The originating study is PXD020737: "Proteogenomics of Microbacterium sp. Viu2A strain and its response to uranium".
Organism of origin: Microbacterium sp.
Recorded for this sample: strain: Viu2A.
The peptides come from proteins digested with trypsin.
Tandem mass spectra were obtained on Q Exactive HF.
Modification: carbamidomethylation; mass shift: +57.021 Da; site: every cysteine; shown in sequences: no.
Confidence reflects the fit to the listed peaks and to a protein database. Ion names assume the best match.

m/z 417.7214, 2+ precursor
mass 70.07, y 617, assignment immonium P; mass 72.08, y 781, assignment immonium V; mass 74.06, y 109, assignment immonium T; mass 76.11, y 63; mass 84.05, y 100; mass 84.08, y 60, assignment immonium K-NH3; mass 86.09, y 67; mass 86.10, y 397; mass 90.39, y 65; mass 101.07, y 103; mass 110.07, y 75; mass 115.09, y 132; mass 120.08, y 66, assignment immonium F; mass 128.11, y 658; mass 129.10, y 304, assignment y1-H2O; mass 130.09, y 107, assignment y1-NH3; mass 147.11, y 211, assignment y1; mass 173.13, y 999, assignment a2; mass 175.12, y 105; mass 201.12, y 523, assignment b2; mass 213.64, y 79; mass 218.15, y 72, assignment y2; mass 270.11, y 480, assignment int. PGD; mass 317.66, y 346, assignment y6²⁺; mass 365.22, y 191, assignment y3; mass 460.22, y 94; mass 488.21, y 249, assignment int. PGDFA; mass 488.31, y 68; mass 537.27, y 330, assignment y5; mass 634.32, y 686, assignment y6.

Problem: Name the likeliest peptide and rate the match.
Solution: VTPGDFAK (confidence 99%)